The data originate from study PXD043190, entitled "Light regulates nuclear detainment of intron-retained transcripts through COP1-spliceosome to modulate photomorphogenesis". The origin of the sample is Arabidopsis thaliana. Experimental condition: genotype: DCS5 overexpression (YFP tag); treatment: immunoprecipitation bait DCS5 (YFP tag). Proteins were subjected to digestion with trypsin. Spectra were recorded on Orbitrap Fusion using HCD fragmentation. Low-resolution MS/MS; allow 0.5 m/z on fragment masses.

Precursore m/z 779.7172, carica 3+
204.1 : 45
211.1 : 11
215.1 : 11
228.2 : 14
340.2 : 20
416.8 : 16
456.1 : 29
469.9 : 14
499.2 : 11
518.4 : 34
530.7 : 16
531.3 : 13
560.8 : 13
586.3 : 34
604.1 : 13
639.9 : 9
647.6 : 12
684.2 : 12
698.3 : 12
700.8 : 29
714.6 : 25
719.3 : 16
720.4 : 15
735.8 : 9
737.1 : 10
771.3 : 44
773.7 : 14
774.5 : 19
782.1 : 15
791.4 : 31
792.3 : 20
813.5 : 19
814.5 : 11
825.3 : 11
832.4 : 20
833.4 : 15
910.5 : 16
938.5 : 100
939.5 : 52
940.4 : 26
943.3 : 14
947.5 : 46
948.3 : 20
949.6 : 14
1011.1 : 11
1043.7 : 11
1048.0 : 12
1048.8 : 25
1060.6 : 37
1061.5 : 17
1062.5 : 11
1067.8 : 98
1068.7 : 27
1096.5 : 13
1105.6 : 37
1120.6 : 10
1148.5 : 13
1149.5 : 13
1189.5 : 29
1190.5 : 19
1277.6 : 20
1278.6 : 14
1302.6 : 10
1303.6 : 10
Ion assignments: 204.1 = y2 +GK; 719.3 = y6; 832.4 = y7 +L; 416.8 = y7++; 947.5 = y8 +D; 1060.6 = y9 +L; 530.7 = y9++; 1189.5 = y10 +E; 1302.6 = y11 +L; 700.8 = y12++ +P; 228.2 = b2 +IN; 499.2 = b4 +DR; 791.4 = b6 +YE; 938.5 = b7 +F; 469.9 = b7++; 518.4 = b8++ +P; 1148.5 = b9 +L; 1277.6 = b10 +E; 1067.8 = b17++; 211.1 = b2-NH3; 910.5 = a7; 586.3 = y5-H2O or y10-H2O++; 792.3 = b6 M+1; 939.5 = b7 M+1; 948.3 = y8 M+1; 1061.5 = y9 M+1; 1190.5 = y10 M+1; 1278.6 = b10 M+1; 1303.6 = y11 M+1
Putative peptide: INDRYEFPLELDLDREDGK, 99%
Modifications: none | Mass error: +0.6 ppm | Cleavages seen: 11 of 18 | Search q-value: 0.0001 | Stretches of unproven order: I1-N2, D3-R4, Y5-E6, D14-D17, G18-K19